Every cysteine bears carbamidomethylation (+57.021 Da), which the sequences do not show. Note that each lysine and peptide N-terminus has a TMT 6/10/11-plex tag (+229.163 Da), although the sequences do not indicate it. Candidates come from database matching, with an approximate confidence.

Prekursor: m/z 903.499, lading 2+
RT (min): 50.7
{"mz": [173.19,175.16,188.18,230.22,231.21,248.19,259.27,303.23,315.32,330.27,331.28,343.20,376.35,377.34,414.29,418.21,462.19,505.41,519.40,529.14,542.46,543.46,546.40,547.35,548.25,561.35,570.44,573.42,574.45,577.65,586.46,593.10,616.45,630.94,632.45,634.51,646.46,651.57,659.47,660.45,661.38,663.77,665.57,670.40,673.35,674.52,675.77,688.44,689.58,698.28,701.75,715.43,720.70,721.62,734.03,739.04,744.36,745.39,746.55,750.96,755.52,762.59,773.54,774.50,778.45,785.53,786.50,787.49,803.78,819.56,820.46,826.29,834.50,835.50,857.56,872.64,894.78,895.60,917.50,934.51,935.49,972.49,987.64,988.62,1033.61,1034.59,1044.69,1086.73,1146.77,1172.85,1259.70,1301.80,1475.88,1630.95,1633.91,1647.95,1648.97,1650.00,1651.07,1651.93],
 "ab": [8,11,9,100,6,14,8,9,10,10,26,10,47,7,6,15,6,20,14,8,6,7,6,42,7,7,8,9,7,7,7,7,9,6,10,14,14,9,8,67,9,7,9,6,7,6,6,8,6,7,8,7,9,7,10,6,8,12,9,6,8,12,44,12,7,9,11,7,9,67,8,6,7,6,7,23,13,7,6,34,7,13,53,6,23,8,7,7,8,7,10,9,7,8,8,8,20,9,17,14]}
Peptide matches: {"TSELIVDGQEEK": 0.99}
Elemental formula: C72[13C]8H134N16[15N]2O28; Calculated monoisotopic mass: 1804.9824 Da; Share of listed intensity explained: 52%; Cleavages seen: 11 of 11; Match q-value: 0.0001; Protein match: Sodium-dependent neutral amino acid transporter B(0)AT2 (SLC6A15, Q9H2J7); Residues the ladder does not order: none
Fragment assignments: y1+ +K (376.35); y2+ +E (505.41); y3+ +E (634.51); y4+ +Q (762.59); y5+ +G (819.56); y6+ +D (934.51); y7+ +V (1033.61); y8+ +I (1146.77); y9+ +L (1259.70); y11+ +SE (1475.88); b1+ +T (331.28); b2+ +S (418.21); b3+ +E (547.35); b4+ +L (660.45); b5+ +I (773.54); b6+ +V (872.64); b7+ +D (987.64); b8+ +G (1044.69); b9+ +Q (1172.85); b10+ +E (1301.80); y3-H2O+ (616.45); y6-NH3+ (917.50); b5-H2O+ (755.52); a1+ (303.23); a3+ (519.40); a4+ (632.45); y4-NH3+ or a5+ (745.39); p-H2O++ (894.78); y1+ isotope (377.34); b3+ isotope (548.25); b4+ isotope (661.38); b5+ isotope (774.50); y5+ isotope (820.46); y6+ isotope (935.49); b7+ isotope (988.62); y7+ isotope (1034.59)

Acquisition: The sample is from Homo sapiens. Proteolysis: trypsin. Acquired on Orbitrap Fusion with HCD. Expect fragment mass errors of up to 0.5 m/z.